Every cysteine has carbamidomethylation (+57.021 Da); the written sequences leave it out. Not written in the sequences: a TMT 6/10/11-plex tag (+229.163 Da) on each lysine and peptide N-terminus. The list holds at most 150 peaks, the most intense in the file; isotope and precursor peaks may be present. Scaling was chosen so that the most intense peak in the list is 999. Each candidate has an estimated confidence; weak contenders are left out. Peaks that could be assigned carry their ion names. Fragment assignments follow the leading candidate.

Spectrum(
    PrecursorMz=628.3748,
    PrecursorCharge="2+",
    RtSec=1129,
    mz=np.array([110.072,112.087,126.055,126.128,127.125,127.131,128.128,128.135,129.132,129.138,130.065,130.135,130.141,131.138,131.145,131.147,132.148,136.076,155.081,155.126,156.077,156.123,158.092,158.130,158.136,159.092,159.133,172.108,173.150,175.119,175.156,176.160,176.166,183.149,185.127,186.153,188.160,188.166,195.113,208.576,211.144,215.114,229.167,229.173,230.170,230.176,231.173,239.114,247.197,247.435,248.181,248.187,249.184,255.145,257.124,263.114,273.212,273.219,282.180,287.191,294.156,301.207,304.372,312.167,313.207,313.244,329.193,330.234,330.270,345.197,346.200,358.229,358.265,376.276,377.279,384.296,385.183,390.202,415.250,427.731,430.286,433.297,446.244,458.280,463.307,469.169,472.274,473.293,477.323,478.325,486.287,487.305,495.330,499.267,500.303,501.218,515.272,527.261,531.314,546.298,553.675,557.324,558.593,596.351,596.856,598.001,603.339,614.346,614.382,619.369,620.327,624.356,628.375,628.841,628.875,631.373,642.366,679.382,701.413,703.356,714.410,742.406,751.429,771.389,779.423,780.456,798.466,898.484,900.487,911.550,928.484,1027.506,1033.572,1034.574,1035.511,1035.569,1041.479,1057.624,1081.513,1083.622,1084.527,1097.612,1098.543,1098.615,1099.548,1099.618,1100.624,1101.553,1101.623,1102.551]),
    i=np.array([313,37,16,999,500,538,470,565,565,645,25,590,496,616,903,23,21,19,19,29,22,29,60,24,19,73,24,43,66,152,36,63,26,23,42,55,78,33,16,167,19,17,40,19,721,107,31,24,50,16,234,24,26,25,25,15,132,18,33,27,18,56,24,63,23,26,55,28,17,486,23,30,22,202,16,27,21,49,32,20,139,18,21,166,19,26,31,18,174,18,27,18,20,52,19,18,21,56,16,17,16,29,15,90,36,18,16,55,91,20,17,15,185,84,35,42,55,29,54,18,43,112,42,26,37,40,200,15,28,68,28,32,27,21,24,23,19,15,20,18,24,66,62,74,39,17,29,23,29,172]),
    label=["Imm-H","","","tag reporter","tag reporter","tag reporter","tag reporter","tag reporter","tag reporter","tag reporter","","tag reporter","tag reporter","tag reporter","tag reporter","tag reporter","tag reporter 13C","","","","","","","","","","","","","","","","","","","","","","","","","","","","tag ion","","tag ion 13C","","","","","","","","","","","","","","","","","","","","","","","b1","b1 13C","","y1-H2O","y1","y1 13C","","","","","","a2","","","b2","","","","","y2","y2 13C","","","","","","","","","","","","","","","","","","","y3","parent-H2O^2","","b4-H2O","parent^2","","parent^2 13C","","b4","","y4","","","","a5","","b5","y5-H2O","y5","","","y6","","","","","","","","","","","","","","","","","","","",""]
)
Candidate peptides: {"DLPSHTK": 0.99}
Formula: C50[13C]8H96N12[15N]2O16
Theoretical neutral mass: 1254.7338 Da
Share of listed intensity explained: 70%
Bonds covered: 6 of 6
Residues whose order the peaks leave open: none

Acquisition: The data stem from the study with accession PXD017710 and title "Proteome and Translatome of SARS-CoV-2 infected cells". Species sampled: Homo sapiens. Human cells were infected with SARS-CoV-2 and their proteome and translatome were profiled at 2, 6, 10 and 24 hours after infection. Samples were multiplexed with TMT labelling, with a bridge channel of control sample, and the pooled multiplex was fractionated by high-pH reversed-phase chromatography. Sample conditions: run type: fraction series; material: cells; fraction: 4. The protease used was trypsin. Fragmentation by HCD; spectra measured on Q Exactive HF.